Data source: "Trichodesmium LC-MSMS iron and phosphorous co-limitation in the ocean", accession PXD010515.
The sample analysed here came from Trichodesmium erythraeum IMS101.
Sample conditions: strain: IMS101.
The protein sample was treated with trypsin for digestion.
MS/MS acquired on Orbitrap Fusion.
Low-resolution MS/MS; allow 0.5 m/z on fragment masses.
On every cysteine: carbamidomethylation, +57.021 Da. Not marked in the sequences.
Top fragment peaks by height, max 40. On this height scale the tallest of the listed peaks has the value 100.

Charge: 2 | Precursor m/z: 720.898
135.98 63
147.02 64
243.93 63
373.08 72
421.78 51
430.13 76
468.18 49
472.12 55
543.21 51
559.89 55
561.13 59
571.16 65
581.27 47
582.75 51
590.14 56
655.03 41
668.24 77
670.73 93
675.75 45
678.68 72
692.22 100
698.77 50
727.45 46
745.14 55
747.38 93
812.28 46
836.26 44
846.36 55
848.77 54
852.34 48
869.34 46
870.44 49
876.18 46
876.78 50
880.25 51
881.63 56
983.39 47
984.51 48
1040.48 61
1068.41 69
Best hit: LRDSVPVLMGPEK
How sure: 99%
Chemical formula: C63H109N17O19S; Theoretical neutral mass: 1439.7806 Da; Share of listed intensity explained: 25%; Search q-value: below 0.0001; Source protein: NAD(P)H-quinone oxidoreductase chain 4 1 (ndhD1, Q118H6); Protein positions: 498-510; Protein's organism: Trichodesmium erythraeum; Order not shown by the fragments: L1-S4, V7-L8, P11-E12
Marked peaks: 147.02 [y1], 373.08 [y3], 430.13 [y4], 472.12 [b4], 561.13 [y5], 571.16 [b5], 668.24 [b6], 870.44 [y8], 1068.41 [b10]